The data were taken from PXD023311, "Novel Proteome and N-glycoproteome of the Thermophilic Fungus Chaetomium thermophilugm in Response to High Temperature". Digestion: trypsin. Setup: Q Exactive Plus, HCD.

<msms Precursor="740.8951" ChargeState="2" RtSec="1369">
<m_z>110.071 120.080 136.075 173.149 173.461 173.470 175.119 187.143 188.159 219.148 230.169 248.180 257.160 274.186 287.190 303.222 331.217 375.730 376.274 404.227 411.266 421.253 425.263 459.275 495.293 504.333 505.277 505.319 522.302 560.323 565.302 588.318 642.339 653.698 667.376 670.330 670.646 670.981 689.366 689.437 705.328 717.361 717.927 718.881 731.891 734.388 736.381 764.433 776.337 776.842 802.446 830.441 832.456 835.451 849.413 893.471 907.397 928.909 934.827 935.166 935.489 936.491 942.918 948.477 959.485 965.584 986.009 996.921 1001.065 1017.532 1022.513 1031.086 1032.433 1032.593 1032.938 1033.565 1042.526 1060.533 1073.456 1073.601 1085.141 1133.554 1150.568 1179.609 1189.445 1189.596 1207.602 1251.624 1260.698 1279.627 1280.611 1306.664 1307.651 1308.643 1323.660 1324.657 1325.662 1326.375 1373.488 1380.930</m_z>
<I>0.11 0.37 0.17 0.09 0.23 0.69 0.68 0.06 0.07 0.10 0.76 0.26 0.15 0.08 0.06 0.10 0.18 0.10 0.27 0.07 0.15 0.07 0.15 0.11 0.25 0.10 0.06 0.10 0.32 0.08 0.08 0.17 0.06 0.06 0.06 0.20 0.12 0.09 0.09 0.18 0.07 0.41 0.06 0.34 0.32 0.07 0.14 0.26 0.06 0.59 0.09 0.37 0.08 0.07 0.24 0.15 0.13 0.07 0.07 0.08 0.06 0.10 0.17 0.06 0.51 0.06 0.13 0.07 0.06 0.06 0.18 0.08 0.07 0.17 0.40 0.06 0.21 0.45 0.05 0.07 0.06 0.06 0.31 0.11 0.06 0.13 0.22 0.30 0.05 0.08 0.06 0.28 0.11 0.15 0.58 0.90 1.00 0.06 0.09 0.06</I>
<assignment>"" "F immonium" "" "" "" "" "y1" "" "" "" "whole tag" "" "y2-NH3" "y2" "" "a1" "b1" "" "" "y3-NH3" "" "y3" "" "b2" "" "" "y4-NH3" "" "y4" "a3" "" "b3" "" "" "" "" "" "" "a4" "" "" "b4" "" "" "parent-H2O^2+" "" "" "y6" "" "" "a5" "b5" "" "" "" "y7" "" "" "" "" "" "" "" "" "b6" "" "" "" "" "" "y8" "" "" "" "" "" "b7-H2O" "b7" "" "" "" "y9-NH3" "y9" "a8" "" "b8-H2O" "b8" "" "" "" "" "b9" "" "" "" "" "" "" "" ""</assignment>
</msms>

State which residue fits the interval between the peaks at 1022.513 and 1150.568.
A difference of 128.055 is observed; it matches glutamine (Q), residue mass 128.059.

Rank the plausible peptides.
- [+229.1629]-TQEEIETFVR | firm

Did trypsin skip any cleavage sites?
None present.

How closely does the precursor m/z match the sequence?
Using the theoretical m/z of 740.8959, one obtains an error of -1.1 ppm.